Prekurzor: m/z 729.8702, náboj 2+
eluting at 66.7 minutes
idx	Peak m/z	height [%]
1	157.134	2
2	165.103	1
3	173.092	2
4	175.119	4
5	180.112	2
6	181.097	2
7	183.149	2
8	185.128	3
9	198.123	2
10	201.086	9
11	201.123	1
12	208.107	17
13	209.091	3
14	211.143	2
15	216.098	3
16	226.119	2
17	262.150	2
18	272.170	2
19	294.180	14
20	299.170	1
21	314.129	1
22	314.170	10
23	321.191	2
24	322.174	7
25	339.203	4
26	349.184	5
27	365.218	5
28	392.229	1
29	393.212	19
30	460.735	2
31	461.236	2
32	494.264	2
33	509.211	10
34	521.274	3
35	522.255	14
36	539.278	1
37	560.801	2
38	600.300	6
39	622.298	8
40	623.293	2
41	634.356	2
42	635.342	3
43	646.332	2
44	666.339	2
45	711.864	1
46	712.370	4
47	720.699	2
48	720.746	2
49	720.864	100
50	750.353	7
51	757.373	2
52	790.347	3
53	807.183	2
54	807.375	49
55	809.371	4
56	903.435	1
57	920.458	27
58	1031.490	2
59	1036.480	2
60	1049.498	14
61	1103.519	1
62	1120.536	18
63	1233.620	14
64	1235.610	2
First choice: QPIAEIGQIC(cam)SSR, 0.99
Precursor mass error: -2.6 ppm; Explained intensity: 84%; Precursor neutral mass: 1457.726 Da; Residues whose order the peaks leave open: Q1-P2
Fragment ions: prec-H2O++ (720.864); y7 (807.375); y8 (920.458); b4-NH3 (393.212); y10 (1120.536); b2-H2O (208.107); b5-NH3 (522.255); y9 (1049.498); y11 (1233.620); y4 (509.211); internal IAE (314.170); internal AE (201.086); y5 (622.298); b3-NH3 (322.174); y6 (750.353); y3 (349.184); y1 (175.119); b3 (339.203); b2-NH3 (209.091); y7-NH3 (790.347); b6-NH3 (635.342); internal IA (185.128); b5-H2O (521.274); b3-H2O (321.191); internal PI-CO (183.149); internal IA-CO (157.134); internal PI (211.143); y8++ (460.735); internal AE-CO (173.092); y9-H2O (1031.490); b2 (226.119); y2 (262.150); a2 (198.123); b6-H2O (634.356); y8-NH3 (903.435); b4-H2O (392.229); y10-NH3 (1103.519); internal IGQ (299.170); b5 (539.278)

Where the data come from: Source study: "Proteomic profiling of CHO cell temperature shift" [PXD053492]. The biological source of the sample is Cricetulus griseus. Sample details: strain: CHO-K1 (monoclonal antibody producing); material: cells; medium: SFM-II; treatment: temperature shift to 31 °C. Protease used: trypsin. Spectra were acquired by HCD fragmentation; the instrument was Orbitrap Eclipse.